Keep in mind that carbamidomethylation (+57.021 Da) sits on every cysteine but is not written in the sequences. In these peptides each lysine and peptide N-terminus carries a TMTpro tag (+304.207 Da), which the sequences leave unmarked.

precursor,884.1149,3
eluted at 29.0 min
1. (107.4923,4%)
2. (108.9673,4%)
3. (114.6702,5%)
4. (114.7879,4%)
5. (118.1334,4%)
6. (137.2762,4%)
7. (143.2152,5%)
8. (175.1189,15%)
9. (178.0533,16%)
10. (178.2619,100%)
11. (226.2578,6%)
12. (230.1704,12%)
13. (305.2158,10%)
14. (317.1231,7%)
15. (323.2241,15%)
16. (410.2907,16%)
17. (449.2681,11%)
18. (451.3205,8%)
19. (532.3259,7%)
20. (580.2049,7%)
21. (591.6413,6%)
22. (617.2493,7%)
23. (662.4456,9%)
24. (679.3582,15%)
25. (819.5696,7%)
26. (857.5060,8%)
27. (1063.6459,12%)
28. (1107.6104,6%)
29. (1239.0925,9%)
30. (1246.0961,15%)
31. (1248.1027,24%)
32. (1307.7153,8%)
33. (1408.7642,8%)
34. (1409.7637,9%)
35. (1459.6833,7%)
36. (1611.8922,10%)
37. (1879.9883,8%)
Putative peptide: GSTESCNTTTEDEDLKVR
Certainty: 0.90
Modified residues: only the fixed ones
Mass error: +6.8 ppm
Protein match: Calcium/calmodulin-dependent protein kinase type II subunit gamma (Camk2g, Q923T9)
Order not shown by the fragments: G1-S2, T3-E4, S5-T9, E11-D12, E13-D14, L15-V17
What each peak is: 175.1189 = y1, 819.5696 = y4, 410.2907 = y4++, 1063.6459 = y6, 532.3259 = y6++, 1307.7153 = y8, 1408.7642 = y9, 449.2681 = b2, 679.3582 = b4, 305.2158 = cleaved tag, 1409.7637 = y9 13C

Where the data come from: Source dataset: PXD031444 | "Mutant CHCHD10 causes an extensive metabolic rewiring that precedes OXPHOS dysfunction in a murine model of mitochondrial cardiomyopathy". Organism: Mus musculus. Sample conditions: material: heart. Digestion enzyme: trypsin. Mass spectrometer Orbitrap Fusion Lumos, fragmentation HCD.